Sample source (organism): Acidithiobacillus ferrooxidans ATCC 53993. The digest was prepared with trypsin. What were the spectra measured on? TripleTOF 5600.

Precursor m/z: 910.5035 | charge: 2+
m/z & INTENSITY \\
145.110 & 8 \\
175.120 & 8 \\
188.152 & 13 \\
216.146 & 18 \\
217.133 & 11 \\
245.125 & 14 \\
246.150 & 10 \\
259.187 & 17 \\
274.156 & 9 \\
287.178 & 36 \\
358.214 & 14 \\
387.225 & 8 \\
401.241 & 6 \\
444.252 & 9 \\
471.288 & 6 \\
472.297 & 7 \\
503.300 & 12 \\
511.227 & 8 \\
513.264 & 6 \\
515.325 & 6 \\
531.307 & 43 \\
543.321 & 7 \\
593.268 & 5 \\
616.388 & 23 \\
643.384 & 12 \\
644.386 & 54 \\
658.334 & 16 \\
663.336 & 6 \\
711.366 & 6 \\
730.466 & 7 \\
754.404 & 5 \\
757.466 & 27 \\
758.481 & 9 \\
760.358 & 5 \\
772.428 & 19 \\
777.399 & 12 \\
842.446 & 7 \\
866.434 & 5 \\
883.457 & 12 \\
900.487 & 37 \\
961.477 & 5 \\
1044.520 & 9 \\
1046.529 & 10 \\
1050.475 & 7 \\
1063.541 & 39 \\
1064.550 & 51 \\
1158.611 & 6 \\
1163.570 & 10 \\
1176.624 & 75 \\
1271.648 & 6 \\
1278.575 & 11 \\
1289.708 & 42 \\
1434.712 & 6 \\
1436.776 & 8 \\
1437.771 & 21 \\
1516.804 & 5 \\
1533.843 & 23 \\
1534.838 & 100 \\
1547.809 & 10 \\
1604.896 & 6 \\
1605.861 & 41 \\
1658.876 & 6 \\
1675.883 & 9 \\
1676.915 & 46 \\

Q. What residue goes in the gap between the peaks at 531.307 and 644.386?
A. Gap: 113.079 | Match: leucine or isoleucine (L/I) | Residue mass: 113.084

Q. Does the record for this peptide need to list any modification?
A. Yes. Modification entry: an iTRAQ 4-plex tag on the N-terminus.

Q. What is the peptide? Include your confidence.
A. [iTRAQ4plex]-AAPFLIYQEGNVVVR
How sure: firm
Could also be: n/a

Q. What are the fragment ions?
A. 145.110 cleaved tag; 175.120 y1; 188.152 a1; 216.146 b1; 259.187 a2; 358.214 int(PFL); 531.307 b4; 616.388 a5; 643.384 y6; 644.386 b5; 757.466 b6; 772.428 y7; 883.457 y8-NH3; 900.487 y8; 1046.529 y9-NH3; 1063.541 y9; 1064.550 y9 isotope; 1158.611 y10-H2O; 1176.624 y10; 1289.708 y11; 1436.776 y12; 1516.804 y13-NH3; 1533.843 y13; 1604.896 y14

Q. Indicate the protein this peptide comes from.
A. Ribonuclease E (rne, A0A2W1JZW1), residues 200 to 214.